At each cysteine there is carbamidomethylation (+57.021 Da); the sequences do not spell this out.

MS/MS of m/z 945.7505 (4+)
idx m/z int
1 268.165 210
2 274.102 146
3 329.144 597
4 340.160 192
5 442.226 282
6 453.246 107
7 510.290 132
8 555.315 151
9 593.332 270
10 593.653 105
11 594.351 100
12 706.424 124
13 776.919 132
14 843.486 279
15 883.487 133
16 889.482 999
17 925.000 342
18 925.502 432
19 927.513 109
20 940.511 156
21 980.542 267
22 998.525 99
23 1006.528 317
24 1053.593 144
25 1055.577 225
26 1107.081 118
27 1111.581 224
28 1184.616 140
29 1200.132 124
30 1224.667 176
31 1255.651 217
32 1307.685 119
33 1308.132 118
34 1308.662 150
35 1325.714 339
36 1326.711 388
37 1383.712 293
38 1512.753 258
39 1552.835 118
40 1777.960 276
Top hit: AEQILSQLGLISEGESLYAPQNITLMHHLYAALR
P(correct): 99%
Molecular formula: C169H271N45O51S; Calculated mass: 3778.9716 Da; Matched intensity: 74%; Cleavages seen: 17 of 33; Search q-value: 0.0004; From protein: Protein translocase subunit SecA (secA, Q1LIN6); Protein positions: 285-318; Precursor neutral mass: 3778.973 Da; Residues the ladder does not order: A1-Q3, S6-L8, I11-L17, P20-Q21, N22-I23, Y30-R34
Fragment ions: int SEG 274.10; b3 329.14; int PQN 340.16; b4 442.23; int PQNI 453.25; b5 555.32; y5 593.33; y6 706.42; y13(2+) 776.92; y7 843.49; b8 883.49; y15(2+) 889.48; y16(2+) 925.00; y16(2+) M+1 925.50; b9 940.51; y8 980.54; y17(2+) 1006.53; b10 1053.59; y9 1111.58; y10 1224.67; y11-H2O 1307.69; y11 1325.71; y11 M+1 1326.71; y13 1552.84; y15 1777.96

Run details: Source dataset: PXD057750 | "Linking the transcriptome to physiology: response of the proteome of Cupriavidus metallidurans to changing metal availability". The sample under study is from Cupriavidus metallidurans CH34. Experimental condition: medium: Tris-buffered mineral salt medium with sodium gluconate. For digestion, trypsin was used. Precursors were fragmented using HCD; instrument: Orbitrap Exploris 480.